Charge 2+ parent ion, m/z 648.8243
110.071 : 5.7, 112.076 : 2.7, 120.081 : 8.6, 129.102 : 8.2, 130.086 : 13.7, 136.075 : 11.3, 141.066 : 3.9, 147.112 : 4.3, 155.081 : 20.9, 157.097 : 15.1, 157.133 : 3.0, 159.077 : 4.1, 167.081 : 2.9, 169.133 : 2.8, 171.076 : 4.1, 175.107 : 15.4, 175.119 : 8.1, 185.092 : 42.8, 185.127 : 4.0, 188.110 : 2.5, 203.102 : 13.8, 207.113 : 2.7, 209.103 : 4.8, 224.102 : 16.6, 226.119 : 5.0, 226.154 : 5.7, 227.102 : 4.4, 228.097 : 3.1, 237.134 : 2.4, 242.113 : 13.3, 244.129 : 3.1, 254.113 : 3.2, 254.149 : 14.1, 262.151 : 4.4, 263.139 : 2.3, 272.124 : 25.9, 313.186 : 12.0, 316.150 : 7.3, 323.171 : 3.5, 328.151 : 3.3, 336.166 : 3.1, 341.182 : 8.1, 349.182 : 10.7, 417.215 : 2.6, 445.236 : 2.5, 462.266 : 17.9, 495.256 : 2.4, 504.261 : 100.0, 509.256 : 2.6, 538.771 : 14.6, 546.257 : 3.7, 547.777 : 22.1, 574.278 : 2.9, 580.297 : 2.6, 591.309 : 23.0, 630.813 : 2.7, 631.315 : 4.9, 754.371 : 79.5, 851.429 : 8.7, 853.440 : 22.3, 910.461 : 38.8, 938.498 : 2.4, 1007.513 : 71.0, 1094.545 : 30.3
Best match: TTSPGVYELSSR (confident, 99%)
Modified residues: none; Intensity explained: 82%; Taxon: Homo sapiens
Ions assigned:
internal GV-CO: 129.102
imm. Y: 136.075
internal PG: 155.081
internal GV: 157.097
a2: 175.107
y1: 175.119
b2-H2O: 185.092
b2: 203.102
internal SPG-H2O: 224.102
internal SPG: 242.113
internal PGV: 254.149
y2: 262.151
internal VY: 263.139
b3-H2O: 272.124
internal SPGV: 341.182
y3: 349.182
internal PGVY: 417.215
y4-NH3: 445.236
y4: 462.266
y9-H2O²⁺: 495.256
y9²⁺: 504.261
y10-H2O²⁺: 538.771
internal PGVYE: 546.257
y10²⁺: 547.777
y5-NH3: 574.278
y5: 591.309
y6: 754.371
y7: 853.440
y8: 910.461
y9: 1007.513
y10: 1094.545

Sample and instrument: Organism: Homo sapiens. The sample: material: colorectal tissue, microdissected cells (FFPE); clinical group: normal mucosa. Fragmentation technique: HCD.